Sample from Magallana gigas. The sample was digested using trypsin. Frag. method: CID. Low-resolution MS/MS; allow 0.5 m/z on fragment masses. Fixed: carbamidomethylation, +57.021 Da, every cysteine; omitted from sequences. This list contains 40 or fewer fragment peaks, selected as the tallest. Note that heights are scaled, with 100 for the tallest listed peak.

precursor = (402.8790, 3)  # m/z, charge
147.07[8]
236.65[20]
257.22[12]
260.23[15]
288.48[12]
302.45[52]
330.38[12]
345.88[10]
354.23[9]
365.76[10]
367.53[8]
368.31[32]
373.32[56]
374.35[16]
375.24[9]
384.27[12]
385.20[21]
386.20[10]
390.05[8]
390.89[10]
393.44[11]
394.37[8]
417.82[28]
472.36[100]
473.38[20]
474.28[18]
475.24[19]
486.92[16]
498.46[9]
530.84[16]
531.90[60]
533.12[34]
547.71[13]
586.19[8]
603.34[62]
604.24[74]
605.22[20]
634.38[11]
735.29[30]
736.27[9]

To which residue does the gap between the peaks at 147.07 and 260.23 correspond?
With a residue mass of 113.08, leucine or isoleucine (L/I) matches the gap of 113.16.

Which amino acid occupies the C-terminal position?
Lysine, symbol K.

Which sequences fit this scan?
GSLDCAMVIIK
Probability: 0.99
Alternatives: -

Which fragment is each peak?
y1	147.07
y4 2+	236.65
y2	260.23
y5 2+	302.45
b7 2+	368.31
y3	373.32
y3 iso1	374.35
b8 2+ or y7 2+	417.82
y4	472.36
y4 iso1	473.38
y8 2+	475.24
b10 2+	530.84
y9 2+	531.90
b6-H2O	586.19
y5	603.34
b6	604.24
b6 iso1	605.22
b7	735.29
b7 iso1	736.27

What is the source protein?
ADP/ATP translocase (CGI_10025401, K1R0Y9), residues 251 to 261 (other genes whose proteins hold it: 4).

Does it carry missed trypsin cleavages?
The peptide contains none.

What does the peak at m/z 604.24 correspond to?
m/z 604.24 represents b6, namely the first 6 residues (GSLDCA), charge 1+.